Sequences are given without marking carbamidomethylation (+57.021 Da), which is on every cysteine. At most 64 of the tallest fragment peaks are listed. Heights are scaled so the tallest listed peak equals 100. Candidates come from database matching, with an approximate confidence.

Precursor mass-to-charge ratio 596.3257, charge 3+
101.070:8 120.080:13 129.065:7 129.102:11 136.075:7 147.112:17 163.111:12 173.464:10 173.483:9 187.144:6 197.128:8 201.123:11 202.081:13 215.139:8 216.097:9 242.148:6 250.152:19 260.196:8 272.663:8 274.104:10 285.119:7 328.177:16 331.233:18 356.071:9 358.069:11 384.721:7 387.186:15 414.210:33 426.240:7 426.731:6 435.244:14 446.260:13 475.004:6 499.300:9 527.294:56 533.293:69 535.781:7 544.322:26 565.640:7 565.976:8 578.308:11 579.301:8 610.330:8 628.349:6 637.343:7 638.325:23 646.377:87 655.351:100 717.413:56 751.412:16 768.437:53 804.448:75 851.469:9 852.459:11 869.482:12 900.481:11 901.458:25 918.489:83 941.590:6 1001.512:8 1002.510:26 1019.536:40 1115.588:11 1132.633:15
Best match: K(gg)GNIQLTNSAISDALK
Certainty: high, 99%
Modifications: a diglycine remnant of ubiquitin on K1
Calculated mass: 1785.9585 Da
Mass error: -1.8 ppm
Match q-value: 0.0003
Protein: Interferon-inducible GTPase 1 (Iigp1, Q9QZ85)
Organism: Mus musculus
Stretches of unproven order: K1-N3
Annotation:
655.351 → b5
646.377 → y6
918.489 → y9
804.448 → y8
533.293 → y5
527.294 → b4
717.413 → y7
768.437 → b6
1019.536 → y10
414.210 → b3
1002.510 → y10-NH3
901.458 → y9-NH3
638.325 → b5-NH3
331.233 → y3
147.112 → y1
328.177 → b5++
751.412 → b6-NH3
387.186 → int(AISD)
435.244 → b7++
202.081 → int(NS)
446.260 → y4
869.482 → b7
129.102 → y1-H2O
201.123 → int(IS)
900.481 → y9-H2O
1115.588 → y11-NH3
852.459 → b7-NH3
274.104 → int(SDA)
216.097 → int(TN)
499.300 → a4
851.469 → b7-H2O
260.196 → y2
101.070 → immonium Q
215.139 → int(LT)
197.128 → int(LT-H2O)
384.721 → b6++
426.240 → b7-H2O++
637.343 → b5-H2O
535.781 → b9++
242.148 → int(IQ)
426.731 → b7-NH3++
187.144 → int(LT-CO)

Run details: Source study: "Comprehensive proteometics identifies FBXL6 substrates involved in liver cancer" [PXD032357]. The origin of the sample is Mus musculus. The study asks how FBXL6 overexpression in hepatocytes drives hepatocellular carcinoma by profiling ubiquitinated proteins. Liver tissues were compared: normal liver, tumour-adjacent tissue and HCC tumours from Fbxl6 LSL;Alb-Cre and Alb-Cre mice, with two replicates per tissue group. Sample conditions: material: liver tissue; health: tumour-adjacent tissue. The peptides come from proteins digested with trypsin. The peptide ions were fragmented by HCD; the mass spectrometer was Orbitrap Fusion.